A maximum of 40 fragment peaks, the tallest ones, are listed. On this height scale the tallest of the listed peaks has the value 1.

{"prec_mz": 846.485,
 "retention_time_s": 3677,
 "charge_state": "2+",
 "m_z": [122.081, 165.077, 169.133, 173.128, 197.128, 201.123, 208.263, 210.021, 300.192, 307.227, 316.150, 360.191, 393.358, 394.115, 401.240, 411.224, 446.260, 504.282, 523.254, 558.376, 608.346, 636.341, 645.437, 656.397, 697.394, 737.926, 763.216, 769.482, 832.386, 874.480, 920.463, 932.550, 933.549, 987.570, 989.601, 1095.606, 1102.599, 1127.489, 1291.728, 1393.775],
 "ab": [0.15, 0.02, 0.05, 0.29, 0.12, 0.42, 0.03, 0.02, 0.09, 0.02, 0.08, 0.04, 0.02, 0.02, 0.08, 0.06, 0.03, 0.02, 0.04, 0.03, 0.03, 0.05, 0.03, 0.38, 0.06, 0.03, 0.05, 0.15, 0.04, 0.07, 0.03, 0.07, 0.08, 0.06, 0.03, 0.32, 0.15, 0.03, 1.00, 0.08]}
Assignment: SSLIAEFNSELKILK
Probability: 0.60
Alternative assignments: other (0.40)
Neutral mass: 1690.955 Da
Fragment assignments:
1291.728 y(11)
401.240 b(4)

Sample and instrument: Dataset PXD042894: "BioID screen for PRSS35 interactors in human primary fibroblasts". The sample material stems from Homo sapiens. The study asks which proteins lie close to the serine protease PRSS35, which is involved in the response to hyperosmotic stress, in human primary fibroblasts. Fibroblasts carrying a doxycycline-inducible PRSS35-BirA-HA construct were treated with doxycycline or vehicle plus biotin, and biotinylated proteins were pulled down with streptavidin (BioID), in triplicate. Experimental condition: strain: primary fibroblasts; material: cells; genotype: doxycycline-inducible PRSS35-BirA-HA; treatment: vehicle (DMSO) + biotin; dose: 50 uM biotin; time: 16 h pre-treatment then 24 h with biotin; extract: streptavidin pull-down of biotinylated proteins. Digestion protease: trypsin. The mass spectrometer used for acquisition was Q Exactive HF.